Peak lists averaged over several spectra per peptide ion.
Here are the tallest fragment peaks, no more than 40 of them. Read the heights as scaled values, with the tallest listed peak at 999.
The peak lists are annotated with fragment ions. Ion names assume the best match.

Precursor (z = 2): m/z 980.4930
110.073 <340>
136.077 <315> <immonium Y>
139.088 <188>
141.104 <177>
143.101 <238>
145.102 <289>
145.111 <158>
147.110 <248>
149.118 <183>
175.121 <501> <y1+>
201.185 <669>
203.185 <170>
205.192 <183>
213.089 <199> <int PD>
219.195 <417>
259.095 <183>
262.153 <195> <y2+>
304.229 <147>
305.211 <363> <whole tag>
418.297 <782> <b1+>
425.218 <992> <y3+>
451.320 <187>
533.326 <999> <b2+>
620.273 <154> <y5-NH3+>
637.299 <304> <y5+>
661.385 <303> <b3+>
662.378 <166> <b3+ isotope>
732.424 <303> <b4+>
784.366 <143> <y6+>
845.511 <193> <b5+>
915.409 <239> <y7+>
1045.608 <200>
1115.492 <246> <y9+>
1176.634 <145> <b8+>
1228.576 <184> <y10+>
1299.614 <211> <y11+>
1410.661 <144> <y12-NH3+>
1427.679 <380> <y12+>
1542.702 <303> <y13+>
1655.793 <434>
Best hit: (+304.21)-LDQALAEMFPDYSR
Certainty: firm, 99%
Formula: C80[13C]7H134N21[15N]O27S; Intensity explained: 64%; Cleavages seen: 11 of 13; Protein: Ribosomal large subunit pseudouridine synthase D (rluD, P33643); Order not fixed by the main ion series: A6-E7, P10-D11

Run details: Organism of origin: Escherichia coli. Fragmentation technique: HCD.